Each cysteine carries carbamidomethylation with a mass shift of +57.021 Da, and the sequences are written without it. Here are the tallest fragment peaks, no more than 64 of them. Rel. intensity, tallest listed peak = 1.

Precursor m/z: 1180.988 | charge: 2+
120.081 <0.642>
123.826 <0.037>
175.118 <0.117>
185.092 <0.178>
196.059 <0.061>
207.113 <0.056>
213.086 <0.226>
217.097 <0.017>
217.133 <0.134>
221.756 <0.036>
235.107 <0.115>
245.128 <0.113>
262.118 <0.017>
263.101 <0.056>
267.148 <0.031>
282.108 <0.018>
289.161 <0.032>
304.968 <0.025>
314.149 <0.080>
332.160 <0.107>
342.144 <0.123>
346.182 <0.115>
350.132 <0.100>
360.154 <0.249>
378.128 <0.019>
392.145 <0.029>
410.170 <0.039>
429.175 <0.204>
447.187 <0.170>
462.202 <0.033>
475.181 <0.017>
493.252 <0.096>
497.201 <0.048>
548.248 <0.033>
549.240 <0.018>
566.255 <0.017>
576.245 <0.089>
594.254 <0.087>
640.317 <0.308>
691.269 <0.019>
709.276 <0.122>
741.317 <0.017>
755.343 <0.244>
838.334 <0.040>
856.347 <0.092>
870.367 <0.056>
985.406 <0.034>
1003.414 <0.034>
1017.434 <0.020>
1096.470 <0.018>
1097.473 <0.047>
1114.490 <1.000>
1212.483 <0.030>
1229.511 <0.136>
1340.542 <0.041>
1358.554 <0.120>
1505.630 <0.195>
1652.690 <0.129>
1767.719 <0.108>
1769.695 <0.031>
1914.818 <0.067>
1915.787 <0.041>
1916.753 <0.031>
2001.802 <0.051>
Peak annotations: 175.118 is y1 | 289.161 is y2 | 346.182 is y3 | 493.252 is y4 | 640.317 is y5 | 755.343 is y6 | 870.367 is y7 | 1017.434 is y8 | 1114.490 is y9 | 1229.511 is y10 | 1358.554 is y11 | 1505.630 is y12 | 1652.690 is y13 | 1767.719 is y14 | 2001.802 is y16 | 213.086 is b2 | 360.154 is b3 | 447.187 is b4 | 594.254 is b5 | 709.276 is b6 | 856.347 is b7 | 1003.414 is b8 | 1096.470 is y9-H2O | 1097.473 is y9-NH3 | 549.240 is y9-NH3²⁺ | 1212.483 is y10-NH3 | 1340.542 is y11-H2O | 342.144 is b3-H2O | 429.175 is b4-H2O | 576.245 is b5-H2O | 691.269 is b6-H2O | 838.334 is b7-H2O | 985.406 is b8-H2O | 185.092 is a2 | 332.160 is a3 | 566.255 is a5 | 207.113 is int. FS-CO | 217.097 is int. FS-H2O | 217.133 is int. PF-CO | 235.107 is int. FS | 245.128 is int. PF | 263.101 is int. FD | 350.132 is int. SFD | 378.128 is int. FDD | 392.145 is int. FED | 410.170 is int. FDF | 475.181 is int. DPFD | 497.201 is int. FSFD | 741.317 is int. PFSFDF | 120.081 is immonium F
Top hit: DPFSFDFFEDPFDDFFGNR, probability 0.99
Modifications: none
Explained intensity: 92%
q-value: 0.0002
From protein: DnaJ homolog subfamily B member 6 (Dnajb6, O54946)
Protein positions: 109-127
Neutral mass: 2359.961 Da

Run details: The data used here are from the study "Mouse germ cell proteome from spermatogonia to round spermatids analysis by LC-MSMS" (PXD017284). Sample species: Mus musculus. The sample: material: male germ cells; fraction: fraction 3. Enzyme used for proteolysis: trypsin. MS2 spectra: HCD, acquired on Q Exactive HF.